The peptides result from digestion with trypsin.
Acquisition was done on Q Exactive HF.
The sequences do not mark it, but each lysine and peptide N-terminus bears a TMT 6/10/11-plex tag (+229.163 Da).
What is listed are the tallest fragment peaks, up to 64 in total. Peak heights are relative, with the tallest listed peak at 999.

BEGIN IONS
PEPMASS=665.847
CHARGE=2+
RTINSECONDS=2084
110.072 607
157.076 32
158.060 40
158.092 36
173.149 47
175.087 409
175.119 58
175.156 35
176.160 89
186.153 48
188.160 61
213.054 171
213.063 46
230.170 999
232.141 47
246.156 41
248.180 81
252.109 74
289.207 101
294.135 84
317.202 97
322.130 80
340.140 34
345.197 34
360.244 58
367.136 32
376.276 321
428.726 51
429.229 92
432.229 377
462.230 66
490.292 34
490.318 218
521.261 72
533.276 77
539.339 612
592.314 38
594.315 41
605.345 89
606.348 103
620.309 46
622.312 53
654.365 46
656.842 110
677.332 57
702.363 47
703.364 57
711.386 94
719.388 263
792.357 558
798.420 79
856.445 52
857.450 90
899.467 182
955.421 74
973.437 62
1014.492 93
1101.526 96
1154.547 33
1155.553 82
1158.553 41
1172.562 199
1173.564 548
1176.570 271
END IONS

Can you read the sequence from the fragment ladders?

The precursor at m/z 665.847 with charge 2+ has a neutral mass of 1329.679 Da.

y series, C-terminal residue first, counted from water plus a proton (19.018):
y1 376.276: +357.258 = K(+229.16)
y2 539.339: +163.063 = Y
y3 654.365: +115.026 = D
y4 711.386: +57.021 = G
y5 798.420: +87.034 = S
y6 899.467: +101.047 = T
y7 1014.492: +115.025 = D
MH+ - last y ion: 316.19 = S with the terminal +229.16

From a start of one proton (1.007), the b ions read from the N-terminal end:
b1 317.202: +316.195 = S with the terminal +229.16
b2 432.229: +115.027 = D
b3 533.276: +101.047 = T
b4 620.309: +87.033 = S
b5 677.332: +57.023 = G
b6 792.357: +115.025 = D
b7 955.421: +163.064 = Y
Last b ion to MH+ minus water: 357.26 = K(+229.16)

Peptide match SDTSGDYK; calc. mass 1329.682 Da.

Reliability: very strong
Fragment matches: {"230.170": "tag ion", "289.207": "a_1+", "317.202": "b_1+", "376.276": "y_1+", "432.229": "b_2+", "533.276": "b_3+", "539.339": "y_2+", "592.314": "a_4+", "620.309": "b_4+", "654.365": "y_3+", "656.842": "parent-H2O++", "677.332": "b_5+", "711.386": "y_4+", "792.357": "b_6+", "798.420": "y_5+", "899.467": "y_6+", "955.421": "b_7+", "1014.492": "y_7+"}